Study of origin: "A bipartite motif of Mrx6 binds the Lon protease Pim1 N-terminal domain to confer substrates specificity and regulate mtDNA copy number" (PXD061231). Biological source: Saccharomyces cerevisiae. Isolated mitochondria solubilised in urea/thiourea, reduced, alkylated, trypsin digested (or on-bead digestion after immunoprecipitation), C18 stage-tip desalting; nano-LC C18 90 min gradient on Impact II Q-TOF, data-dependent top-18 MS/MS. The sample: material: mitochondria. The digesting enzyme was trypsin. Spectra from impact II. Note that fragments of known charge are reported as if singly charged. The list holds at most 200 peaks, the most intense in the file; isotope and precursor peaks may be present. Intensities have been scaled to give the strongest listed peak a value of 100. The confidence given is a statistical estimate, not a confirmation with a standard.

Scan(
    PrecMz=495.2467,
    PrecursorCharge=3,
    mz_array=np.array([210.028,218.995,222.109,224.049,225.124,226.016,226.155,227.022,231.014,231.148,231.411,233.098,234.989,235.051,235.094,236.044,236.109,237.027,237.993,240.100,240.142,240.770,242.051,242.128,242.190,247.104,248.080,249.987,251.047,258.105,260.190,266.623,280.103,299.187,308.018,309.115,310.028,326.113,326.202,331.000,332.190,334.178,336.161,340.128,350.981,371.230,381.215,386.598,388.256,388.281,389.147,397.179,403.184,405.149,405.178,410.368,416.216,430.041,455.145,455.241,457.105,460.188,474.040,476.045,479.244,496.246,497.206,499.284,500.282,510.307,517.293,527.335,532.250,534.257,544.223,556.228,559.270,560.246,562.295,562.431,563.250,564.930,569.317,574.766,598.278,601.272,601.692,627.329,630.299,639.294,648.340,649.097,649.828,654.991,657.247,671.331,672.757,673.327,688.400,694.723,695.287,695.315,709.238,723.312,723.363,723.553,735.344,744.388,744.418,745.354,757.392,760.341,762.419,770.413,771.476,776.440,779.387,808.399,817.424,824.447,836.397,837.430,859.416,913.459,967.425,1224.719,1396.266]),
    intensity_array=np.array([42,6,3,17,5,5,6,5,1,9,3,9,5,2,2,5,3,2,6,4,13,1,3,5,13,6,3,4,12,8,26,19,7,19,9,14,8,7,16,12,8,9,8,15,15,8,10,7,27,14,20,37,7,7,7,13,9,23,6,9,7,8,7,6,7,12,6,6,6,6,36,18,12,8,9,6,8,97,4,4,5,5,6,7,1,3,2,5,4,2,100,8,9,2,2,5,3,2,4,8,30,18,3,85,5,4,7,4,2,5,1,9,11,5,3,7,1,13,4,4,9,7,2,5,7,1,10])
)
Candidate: [Gln->pyro-Glu]-QREYYLMEQLK (near certain, 99%)
Mods: cyclisation to pyroglutamate on the N-terminus
Molecular formula: C67H102N16O20S
Mass error: +0.4 ppm
Cleavages seen: 6 of 10
Order taken from the database: Q1-E3, Q9-K11
Interpreted peaks: {"648.340": "y_5", "560.246": "b_4", "723.312": "b_5", "397.179": "b_3", "517.293": "y_4", "388.256": "y_3", "389.147": "internal MEQ", "695.315": "a_5", "240.142": "a_2", "808.399": "a_6", "532.250": "a_4", "381.215": "y_6++", "836.397": "b_6", "371.230": "y_3-NH3", "967.425": "b_7", "499.284": "y_4-H2O", "744.388": "y_6-NH3"}